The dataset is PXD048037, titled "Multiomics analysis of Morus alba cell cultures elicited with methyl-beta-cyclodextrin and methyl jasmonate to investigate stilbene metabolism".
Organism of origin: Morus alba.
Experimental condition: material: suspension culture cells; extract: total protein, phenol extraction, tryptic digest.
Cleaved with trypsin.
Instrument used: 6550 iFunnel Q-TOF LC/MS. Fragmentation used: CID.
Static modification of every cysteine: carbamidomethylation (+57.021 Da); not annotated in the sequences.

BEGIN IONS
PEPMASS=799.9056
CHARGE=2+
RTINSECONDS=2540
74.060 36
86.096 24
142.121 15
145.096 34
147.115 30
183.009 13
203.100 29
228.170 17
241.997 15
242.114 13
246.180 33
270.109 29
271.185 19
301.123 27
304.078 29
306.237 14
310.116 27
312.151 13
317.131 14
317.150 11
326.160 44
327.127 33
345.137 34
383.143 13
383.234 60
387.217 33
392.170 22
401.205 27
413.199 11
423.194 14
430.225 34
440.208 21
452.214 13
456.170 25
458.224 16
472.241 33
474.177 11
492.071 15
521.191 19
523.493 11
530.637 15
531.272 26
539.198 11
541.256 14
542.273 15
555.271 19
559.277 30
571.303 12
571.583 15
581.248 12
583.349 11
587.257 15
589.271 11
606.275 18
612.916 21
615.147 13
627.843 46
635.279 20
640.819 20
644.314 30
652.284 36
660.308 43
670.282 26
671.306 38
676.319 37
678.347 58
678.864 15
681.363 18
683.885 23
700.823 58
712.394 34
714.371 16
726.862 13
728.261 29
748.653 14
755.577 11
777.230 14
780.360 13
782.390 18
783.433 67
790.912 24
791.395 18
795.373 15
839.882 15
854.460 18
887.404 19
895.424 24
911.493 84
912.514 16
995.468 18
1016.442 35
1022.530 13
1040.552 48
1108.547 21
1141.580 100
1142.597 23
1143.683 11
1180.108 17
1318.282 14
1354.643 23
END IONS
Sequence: GDATLTEGAAESLHVK, probability 75%
Neutral mass: 1597.797 Da
Assigned peaks: 74.06 -> imm T, 86.10 -> imm L/I, 147.12 -> y1, 228.17 -> y2-H2O, 246.18 -> y2, 327.13 -> b4-H2O, 345.14 -> b4, 383.23 -> y3, 401.21 -> internal-DATL, 430.23 -> a5, 440.21 -> b5-H2O, 458.22 -> b5, 531.27 -> a6, 541.26 -> b6-H2O, 559.28 -> b6, 571.30 -> y11²⁺, 583.35 -> y5, 627.84 -> y12²⁺, 712.39 -> y6, 726.86 -> b15²⁺, 783.43 -> y7, 790.91 -> prec-H2O²⁺, 791.40 -> prec-NH3²⁺, 854.46 -> y8, 887.40 -> b10, 911.49 -> y9, 1016.44 -> b11, 1022.53 -> y10-H2O, 1040.55 -> y10, 1141.58 -> y11